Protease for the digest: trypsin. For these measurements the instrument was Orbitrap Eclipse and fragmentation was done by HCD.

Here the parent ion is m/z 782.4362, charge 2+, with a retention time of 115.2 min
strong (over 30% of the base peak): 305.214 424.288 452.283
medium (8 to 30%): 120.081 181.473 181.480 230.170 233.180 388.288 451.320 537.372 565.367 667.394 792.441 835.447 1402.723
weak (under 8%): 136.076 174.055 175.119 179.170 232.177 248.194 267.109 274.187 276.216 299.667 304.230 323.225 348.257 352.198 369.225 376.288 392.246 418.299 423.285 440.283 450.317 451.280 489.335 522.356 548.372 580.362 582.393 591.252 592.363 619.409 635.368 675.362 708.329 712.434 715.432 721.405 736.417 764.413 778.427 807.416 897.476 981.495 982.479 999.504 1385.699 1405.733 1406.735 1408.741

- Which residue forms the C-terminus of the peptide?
  Lysine, i.e. K.

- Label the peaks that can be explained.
  * 451.320 = y1
* 580.362 = y2
* 667.394 = y3
* 999.504 = y6
* 452.283 = b1
* 565.367 = b2
* 897.476 = b5
* 981.495 = y6-H2O
* 982.479 = y6-NH3
* 424.288 = a1
* 537.372 = a2
* 120.081 = imm. F
* 305.214 = tag ion

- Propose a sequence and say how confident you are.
  (+304.21)-FIQM(+15.99)GSEK(+304.21) (95%)

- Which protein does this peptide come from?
  Pantothenate kinase 1 (PANK1, Q8TE04, Homo sapiens), residues 320 to 327 (not unique: other genes encoding it, 1).

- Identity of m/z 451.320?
  m/z 451.320, ion y1, the last residue (K), charge 1+.

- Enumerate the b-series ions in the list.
  b1, b2 and b5.